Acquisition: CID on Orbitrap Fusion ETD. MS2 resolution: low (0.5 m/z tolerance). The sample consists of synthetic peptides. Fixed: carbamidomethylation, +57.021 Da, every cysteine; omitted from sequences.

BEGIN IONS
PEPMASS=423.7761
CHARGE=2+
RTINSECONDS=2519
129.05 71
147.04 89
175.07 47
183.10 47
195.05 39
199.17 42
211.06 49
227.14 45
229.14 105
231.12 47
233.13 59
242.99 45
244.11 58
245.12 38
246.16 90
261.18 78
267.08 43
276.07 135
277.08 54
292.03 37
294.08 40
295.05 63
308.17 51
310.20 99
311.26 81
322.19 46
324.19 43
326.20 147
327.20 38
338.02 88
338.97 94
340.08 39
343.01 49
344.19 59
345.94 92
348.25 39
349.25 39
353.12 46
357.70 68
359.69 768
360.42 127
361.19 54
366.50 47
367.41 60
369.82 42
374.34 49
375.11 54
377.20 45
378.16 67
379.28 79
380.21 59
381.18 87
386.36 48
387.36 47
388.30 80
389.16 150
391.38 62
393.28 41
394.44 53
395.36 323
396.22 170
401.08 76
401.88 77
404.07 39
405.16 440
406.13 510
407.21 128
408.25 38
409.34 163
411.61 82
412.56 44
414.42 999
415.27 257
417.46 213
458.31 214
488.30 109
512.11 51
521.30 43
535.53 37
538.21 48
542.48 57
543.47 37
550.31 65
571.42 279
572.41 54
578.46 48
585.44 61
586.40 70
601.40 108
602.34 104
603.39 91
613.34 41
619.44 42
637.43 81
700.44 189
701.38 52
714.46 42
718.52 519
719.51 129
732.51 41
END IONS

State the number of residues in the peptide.
8 residues.

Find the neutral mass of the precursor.
845.538 Da, found by subtracting 1.00728 from the m/z and multiplying the difference by 2.

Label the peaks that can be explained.
147.04 y1 +K | 246.16 y2 +V | 458.31 y4 +VL | 571.42 y5 +L | 718.52 y6 +F | 359.69 y6^2+ | 395.36 y7^2+ +A | 129.05 b2 +GA | 276.07 b3 +F | 389.16 b4 +L | 488.30 b5 +V | 601.40 b6 +L | 700.44 b7 +V | 229.14 y2-NH3 | 414.42 parent-H2O^2+ | 572.41 y5 13C | 719.51 y6 13C

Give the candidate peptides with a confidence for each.
GAFLVLVK [very high]

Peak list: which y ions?
y1, y2, y4, y5, y6 and y7.

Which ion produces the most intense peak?
What appears at m/z 414.42 is parent-H2O^2+, namely the whole peptide after loss of water.